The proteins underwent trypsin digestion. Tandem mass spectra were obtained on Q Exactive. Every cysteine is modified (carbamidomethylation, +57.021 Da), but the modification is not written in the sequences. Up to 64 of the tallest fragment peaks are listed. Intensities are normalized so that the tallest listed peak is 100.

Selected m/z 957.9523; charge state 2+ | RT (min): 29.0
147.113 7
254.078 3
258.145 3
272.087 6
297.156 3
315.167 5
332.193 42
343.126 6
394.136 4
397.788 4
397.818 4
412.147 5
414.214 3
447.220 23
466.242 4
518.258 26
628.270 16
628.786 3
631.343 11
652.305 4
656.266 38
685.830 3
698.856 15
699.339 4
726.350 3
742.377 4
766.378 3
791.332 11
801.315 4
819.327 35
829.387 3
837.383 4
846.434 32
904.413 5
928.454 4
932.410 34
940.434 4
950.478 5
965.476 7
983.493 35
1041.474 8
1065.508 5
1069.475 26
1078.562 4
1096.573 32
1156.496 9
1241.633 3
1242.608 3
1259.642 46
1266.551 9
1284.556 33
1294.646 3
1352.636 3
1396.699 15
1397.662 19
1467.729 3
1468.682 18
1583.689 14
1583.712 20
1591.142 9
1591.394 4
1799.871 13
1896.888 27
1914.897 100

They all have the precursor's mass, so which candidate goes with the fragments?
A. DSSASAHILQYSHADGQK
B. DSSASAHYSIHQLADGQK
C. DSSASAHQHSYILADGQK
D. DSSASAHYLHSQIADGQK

Answer: D
Looking at matched b and y ions, we get 14 for A, 19 for B, 16 for C and 21 for D.

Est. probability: 99%
Assigned peaks: 147.11: y1 | 258.15: y2-NH3 | 272.09: b3-H2O | 315.17: y3-NH3 | 332.19: y3 | 343.13: b4-H2O | 414.21: HYL internal | 447.22: y4 | 466.24: LHSQ internal | 518.26: y5 | 628.27: a7 | 631.34: y6 | 656.27: b7 | 698.86: y12++ | 742.38: y7-NH3 | 791.33: a8 | 801.32: b8-H2O | 819.33: b8 | 846.43: y8 | 904.41: a9 | 932.41: b9 | 965.48: y9-H2O | 983.49: y9 | 1041.47: a10 | 1069.48: b10 | 1078.56: y10-H2O | 1096.57: y10 | 1156.50: b11 | 1241.63: y11-H2O | 1242.61: y11-NH3 | 1259.64: y11 | 1266.55: b12-H2O | 1284.56: b12 | 1396.70: y12 | 1467.73: y13 | 1468.68: b14 | 1583.71: b15 | 1799.87: y17 | 1914.90: prec